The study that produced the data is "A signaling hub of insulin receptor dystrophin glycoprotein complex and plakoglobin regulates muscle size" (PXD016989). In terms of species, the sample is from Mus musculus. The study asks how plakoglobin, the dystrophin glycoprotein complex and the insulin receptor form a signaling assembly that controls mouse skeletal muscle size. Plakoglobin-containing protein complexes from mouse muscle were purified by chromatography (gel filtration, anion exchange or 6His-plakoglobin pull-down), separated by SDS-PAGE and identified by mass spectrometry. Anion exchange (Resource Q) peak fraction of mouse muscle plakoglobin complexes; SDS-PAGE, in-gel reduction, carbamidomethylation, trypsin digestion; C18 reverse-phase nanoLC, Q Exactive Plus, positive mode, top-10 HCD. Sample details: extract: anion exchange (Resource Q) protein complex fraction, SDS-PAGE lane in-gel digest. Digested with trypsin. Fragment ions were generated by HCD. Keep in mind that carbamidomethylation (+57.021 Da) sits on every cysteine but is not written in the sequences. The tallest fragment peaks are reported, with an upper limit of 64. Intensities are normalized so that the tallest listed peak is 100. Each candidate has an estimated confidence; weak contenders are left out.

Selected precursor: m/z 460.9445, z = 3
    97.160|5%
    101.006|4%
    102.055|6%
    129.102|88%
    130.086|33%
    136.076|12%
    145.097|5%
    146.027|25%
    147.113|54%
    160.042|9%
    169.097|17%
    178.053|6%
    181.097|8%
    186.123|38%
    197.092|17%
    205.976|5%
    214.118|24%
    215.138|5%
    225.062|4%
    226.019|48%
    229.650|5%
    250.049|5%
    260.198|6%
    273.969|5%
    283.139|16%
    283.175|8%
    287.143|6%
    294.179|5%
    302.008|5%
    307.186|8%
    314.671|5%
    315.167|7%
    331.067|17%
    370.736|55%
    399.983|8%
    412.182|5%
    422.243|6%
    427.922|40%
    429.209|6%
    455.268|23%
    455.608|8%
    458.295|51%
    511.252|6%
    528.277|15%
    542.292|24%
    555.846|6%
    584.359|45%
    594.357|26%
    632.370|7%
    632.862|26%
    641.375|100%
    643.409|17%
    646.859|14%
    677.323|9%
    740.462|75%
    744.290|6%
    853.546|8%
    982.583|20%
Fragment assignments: [(641.375, "y12++"), (129.102, "y1-H2O"), (740.462, "y7"), (370.736, "y7++"), (147.113, "y1"), (458.295, "y4"), (584.359, "y11++"), (427.922, "y12+++"), (186.123, "a2"), (130.086, "y1-NH3"), (632.862, "y12-NH3++"), (594.357, "internal-PGKPTI"), (214.118, "b2"), (455.268, "prec-NH3+++"), (982.583, "y9"), (643.409, "y6"), (197.092, "b2-NH3"), (528.277, "b5"), (283.175, "internal-PGK"), (853.546, "y8"), (632.370, "y12-H2O++"), (315.167, "internal-GKE"), (511.252, "b5-NH3"), (429.209, "internal-NGKE"), (102.055, "imm E"), (260.198, "y2"), (555.846, "y10++"), (215.138, "internal-TI"), (229.650, "y4++")]
Interpretation: VNGKELPGKPTIK
Posterior probability: 0.99
PTMs: none
Elemental formula: C62H109N17O18
Error: -1.4 ppm
Intensity explained: 73%
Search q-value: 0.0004
From protein: Myosin-binding protein C, fast-type (Mybpc2, Q5XKE0)
Protein positions: 71-83
Species: Mus musculus
Precursor neutral mass: 1379.812 Da
Residues whose order the peaks leave open: G8-K9, P10-T11